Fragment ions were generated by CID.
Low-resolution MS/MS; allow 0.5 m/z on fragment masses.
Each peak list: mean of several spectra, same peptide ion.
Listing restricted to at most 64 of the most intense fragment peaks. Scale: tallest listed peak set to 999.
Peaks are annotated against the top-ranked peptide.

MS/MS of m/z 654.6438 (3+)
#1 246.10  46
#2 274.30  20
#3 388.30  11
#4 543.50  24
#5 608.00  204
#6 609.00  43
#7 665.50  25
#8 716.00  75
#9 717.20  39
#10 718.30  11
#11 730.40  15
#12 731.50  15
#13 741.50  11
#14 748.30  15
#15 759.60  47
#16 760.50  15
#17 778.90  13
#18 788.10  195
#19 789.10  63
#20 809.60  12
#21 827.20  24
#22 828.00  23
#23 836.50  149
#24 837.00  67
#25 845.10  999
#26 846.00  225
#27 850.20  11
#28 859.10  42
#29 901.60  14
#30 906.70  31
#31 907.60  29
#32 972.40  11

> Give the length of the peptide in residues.
It contains 17 residues.

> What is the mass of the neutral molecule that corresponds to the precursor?
The calculation (m/z − 1.00728) × 3 returns 1960.910 Da.

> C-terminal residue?
The residue is arginine (R).

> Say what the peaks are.
y9++ = 543.50, y10++ = 608.00, y11++ = 665.50, y12++ = 716.00, y13++ = 759.60, y14++ = 788.10, y15++ = 845.10, a2+ = 246.10

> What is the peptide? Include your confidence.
{"C[Carbamidomethyl]INGSTDERPDQLVAMR": 0.99}

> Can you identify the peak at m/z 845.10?
The signal at m/z 845.10 is annotated y15++: the last 15 residues (NGSTDERPDQLVAMR), charge 2+.